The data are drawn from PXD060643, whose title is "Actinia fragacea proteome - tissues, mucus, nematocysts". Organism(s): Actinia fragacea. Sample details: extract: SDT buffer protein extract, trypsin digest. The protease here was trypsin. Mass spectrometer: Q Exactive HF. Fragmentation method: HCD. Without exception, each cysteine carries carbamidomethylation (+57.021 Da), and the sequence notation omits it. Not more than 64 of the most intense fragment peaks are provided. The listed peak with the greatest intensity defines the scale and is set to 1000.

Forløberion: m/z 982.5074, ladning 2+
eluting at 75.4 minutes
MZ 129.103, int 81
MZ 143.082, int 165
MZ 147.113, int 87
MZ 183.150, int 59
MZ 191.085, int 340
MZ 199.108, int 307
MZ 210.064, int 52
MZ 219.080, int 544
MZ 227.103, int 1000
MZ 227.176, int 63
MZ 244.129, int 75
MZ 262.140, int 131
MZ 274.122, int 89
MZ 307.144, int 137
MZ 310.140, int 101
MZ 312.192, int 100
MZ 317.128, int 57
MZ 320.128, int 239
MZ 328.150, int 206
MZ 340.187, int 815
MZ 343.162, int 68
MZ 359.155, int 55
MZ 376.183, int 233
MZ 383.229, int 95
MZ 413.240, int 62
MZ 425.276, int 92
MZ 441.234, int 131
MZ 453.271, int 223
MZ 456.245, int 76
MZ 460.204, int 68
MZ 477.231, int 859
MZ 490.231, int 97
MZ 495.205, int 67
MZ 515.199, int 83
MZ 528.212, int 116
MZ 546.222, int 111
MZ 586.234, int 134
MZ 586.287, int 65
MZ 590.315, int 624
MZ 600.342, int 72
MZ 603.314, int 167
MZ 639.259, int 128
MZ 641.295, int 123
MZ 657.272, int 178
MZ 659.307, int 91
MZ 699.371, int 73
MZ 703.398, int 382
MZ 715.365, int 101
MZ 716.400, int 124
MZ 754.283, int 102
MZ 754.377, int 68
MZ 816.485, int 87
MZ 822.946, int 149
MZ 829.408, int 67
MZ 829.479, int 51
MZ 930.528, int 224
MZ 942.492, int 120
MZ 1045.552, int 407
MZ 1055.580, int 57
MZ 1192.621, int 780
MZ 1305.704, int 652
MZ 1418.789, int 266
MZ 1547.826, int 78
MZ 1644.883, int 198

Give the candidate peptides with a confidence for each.
SMTPEILFDNIIITNDK (prob. 99%)

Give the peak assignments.
y1	147.113
y2	262.140
y3	376.183
y4	477.231
y5	590.315
y6	703.398
y7	816.485
y8	930.528
y9	1045.552
y10	1192.621
y11	1305.704
y12	1418.789
y13	1547.826
y14	1644.883
y14²⁺	822.946
b2	219.080
b3	320.128
b5	546.222
b6	659.307
y1-H2O	129.103
y2-H2O	244.129
y3-NH3	359.155
y4-NH3	460.204
b5-H2O	528.212
b6-H2O	641.295
b7-H2O	754.377
a2	191.085
int TP	199.108
int PE	227.103
int IL	227.176
int TPE-H2O	310.140
int TPE	328.150
int PEI	340.187
int DNI	343.162
int TPEI	441.234
int PEIL	453.271
int DNII	456.245
int LFDN	490.231
int PEILF	600.342
int PEILFD	715.365

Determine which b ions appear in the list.
b2, b3, b5 and b6.

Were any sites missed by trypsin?
None.